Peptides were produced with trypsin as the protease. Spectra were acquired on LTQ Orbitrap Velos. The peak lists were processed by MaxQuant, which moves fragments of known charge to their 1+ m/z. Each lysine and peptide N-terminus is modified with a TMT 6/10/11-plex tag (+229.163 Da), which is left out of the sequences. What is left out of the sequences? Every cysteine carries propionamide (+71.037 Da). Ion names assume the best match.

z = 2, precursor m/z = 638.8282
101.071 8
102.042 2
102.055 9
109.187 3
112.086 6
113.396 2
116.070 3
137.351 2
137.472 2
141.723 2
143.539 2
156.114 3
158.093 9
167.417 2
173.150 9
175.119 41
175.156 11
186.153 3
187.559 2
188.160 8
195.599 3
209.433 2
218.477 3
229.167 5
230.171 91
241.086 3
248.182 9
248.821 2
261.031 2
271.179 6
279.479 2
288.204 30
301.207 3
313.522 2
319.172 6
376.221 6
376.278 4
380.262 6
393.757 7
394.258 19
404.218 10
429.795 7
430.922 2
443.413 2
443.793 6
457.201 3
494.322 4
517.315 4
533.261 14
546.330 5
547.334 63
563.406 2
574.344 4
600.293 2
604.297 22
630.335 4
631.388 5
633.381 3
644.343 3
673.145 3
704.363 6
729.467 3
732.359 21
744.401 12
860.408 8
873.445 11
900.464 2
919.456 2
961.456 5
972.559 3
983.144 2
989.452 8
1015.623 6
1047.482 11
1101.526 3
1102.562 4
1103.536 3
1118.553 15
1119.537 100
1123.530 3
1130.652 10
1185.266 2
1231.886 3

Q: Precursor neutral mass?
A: 1275.642 Da = 2 × (m/z − 1.00728).

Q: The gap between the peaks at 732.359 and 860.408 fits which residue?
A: Measured gap 128.049 versus residue mass 128.059: a match to glutamine (Q).

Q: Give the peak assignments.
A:
230.171,tag ion
175.119,y1
288.204,y2
604.297,b3
732.359,b4
533.261,b2
744.401,y6
873.445,y7
404.218,b1
158.093,y1-17
102.055,E immonium
860.408,b5
101.071,Q immonium
989.452,b6
376.221,a1
271.179,y2-17
112.086,R-17 immonium
704.363,a4

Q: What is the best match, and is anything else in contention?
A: {"CEAQQELR": "99%"}